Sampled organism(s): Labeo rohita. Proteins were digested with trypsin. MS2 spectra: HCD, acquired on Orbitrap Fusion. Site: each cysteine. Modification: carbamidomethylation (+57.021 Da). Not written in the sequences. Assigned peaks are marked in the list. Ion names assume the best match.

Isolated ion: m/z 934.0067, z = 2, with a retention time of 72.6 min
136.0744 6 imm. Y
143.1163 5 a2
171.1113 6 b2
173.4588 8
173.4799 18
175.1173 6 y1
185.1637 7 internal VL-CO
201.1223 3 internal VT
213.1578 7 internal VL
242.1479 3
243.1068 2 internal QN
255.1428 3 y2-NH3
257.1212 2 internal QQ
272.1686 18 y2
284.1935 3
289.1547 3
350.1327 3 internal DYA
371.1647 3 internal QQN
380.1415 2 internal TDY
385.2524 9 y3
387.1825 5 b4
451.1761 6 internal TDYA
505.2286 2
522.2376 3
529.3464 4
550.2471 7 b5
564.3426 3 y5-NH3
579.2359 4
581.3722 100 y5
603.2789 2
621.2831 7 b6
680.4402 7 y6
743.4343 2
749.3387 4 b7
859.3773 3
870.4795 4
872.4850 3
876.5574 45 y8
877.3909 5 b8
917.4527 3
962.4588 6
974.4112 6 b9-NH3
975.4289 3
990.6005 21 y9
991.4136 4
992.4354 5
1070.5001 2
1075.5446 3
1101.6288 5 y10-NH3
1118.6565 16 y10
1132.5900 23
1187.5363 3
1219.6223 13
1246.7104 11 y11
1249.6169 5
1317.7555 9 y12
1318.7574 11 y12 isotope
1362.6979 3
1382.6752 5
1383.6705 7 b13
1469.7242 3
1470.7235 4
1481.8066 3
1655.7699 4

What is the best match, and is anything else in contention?
AVTDYAQQNPVVPVLPR
Certainty: 99%

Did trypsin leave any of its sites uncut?
There are none.

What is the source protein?
Unconventional myosin-VI (H4Q32_025077, A0ABQ8L0X5), residues 1068 to 1084.

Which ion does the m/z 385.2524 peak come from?
m/z 385.2524 is assigned as y3, that is, the last 3 residues (LPR), charge 1+.